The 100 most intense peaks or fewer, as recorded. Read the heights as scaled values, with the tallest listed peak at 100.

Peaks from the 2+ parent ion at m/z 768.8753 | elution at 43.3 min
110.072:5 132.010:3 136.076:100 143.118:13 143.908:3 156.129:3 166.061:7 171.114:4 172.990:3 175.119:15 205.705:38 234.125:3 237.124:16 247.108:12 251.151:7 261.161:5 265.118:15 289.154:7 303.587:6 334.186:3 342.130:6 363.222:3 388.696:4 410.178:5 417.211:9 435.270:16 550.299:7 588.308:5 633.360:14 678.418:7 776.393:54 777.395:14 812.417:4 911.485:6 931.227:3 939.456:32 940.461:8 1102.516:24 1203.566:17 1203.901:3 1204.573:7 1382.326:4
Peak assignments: [(136.08, "imm(Y)"), (143.12, "a2"), (171.11, "b2"), (175.12, "y1"), (237.12, "YT-CO internal"), (247.11, "YT-H2O internal"), (261.16, "IF internal"), (265.12, "YT internal"), (342.13, "PED internal"), (388.70, "y6²⁺"), (417.21, "b4-H2O"), (435.27, "y3"), (550.30, "y4"), (776.39, "y6"), (777.40, "y6 M+1"), (939.46, "y7"), (940.46, "y7 M+1"), (1102.52, "y8"), (1203.57, "y9"), (1204.57, "y9 M+1")]
Proposed sequence: GLYTYYPEDIFR (almost certain)
Modified residues: none; Molecular formula: C74H101N15O21; Monoisotopic mass: 1535.7296 Da; Precursor error: +4.2 ppm; Share of listed intensity explained: 73%; Cleavages seen: 8 of 11; Source protein: DUF2067 domain-containing protein (PF0051, Q8U4N0); Protein positions: 77-88; Organism: Pyrococcus furiosus; Precursor neutral mass: 1535.736 Da

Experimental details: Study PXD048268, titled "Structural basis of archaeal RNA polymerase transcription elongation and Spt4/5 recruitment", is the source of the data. Origin (species): Pyrococcus furiosus. His-tag pulldown on MagneHis beads from lysed cells, acetone precipitation, SDS-PAGE with 23 gel slices, in-gel trypsin digestion, C18 nanoLC, Q Exactive HF DDA Top30; Mascot-merged results per lane. The enzyme used for digestion was trypsin. The instrument used was Q Exactive HF.